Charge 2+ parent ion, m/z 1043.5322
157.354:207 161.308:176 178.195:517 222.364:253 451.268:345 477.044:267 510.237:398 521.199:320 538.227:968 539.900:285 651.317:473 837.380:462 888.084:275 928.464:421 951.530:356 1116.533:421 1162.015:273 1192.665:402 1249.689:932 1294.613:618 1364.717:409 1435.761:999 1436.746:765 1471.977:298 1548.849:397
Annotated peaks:
m/z 1435.76: y13
m/z 538.23: b5
m/z 1249.69: y11
m/z 651.32: b6
m/z 837.38: b8
m/z 1364.72: y12
m/z 1192.67: y10
m/z 1548.85: y14
m/z 451.27: y3
m/z 521.20: b5-17
Best candidate: (pyro)-QSTTHLADGPFAVLVDYIR, probable
Formula: C95H144N24O29; Share of listed intensity explained: 51%; Stretches of unproven order: Q1-H5, P10-D16, Y17-R19

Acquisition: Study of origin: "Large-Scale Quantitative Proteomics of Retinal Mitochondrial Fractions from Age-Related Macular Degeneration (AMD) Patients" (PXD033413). The sample material stems from Homo sapiens. Conditions of this sample: material: retinal pigment epithelium, organelle-enriched fraction; clinical group: no AMD (Minnesota Grading System stage 1). Cleaved with trypsin. Instrument used: Orbitrap Fusion Lumos.